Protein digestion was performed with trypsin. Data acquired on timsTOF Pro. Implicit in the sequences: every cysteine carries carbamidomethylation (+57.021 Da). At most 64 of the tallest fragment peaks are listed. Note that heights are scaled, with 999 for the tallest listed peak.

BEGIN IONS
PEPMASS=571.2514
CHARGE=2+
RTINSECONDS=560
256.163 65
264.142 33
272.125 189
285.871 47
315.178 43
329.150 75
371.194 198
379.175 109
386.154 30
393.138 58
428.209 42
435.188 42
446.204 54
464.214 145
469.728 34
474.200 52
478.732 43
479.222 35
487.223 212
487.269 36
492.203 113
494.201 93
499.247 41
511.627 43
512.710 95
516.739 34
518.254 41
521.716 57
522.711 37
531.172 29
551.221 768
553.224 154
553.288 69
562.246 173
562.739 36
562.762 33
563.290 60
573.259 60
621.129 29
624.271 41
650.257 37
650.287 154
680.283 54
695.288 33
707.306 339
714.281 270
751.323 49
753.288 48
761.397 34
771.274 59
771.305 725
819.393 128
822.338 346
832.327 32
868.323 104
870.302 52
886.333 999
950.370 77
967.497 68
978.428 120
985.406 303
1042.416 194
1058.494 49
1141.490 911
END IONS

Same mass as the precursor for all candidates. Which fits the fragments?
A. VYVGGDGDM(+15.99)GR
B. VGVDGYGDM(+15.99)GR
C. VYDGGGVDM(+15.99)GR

Pick B, VGVDGYGDM(+15.99)GR. Match counts for b and y ions: 5 for A, 13 for B and 8 for C.

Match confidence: confident
Ion assignments:
| m/z | ion |
|---|---|
| 379.175 | y3 |
| 494.201 | y4 |
| 551.221 | y5 |
| 714.281 | y6 |
| 771.305 | y7 |
| 386.154 | y7++ |
| 886.333 | y8 |
| 985.406 | y9 |
| 1042.416 | y10 |
| 521.716 | y10++ |
| 256.163 | b3 |
| 371.194 | b4 |
| 428.209 | b5 |
| 315.178 | y3-CH4SO |
| 487.223 | y5-CH4SO |
| 650.287 | y6-CH4SO |
| 707.306 | y7-CH4SO |
| 753.288 | y7-H2O |
| 822.338 | y8-CH4SO |
| 868.323 | y8-H2O |
| 978.428 | y10-CH4SO |
| 512.710 | y10-H2O++ |
| 573.259 | b6-H2O |
| 562.246 | prec-H2O++ |
| 562.739 | prec-NH3++ |
| 1141.490 | prec |
| 272.125 | int GVD |
| 393.138 | int DGYG |
| 435.188 | int VDGY |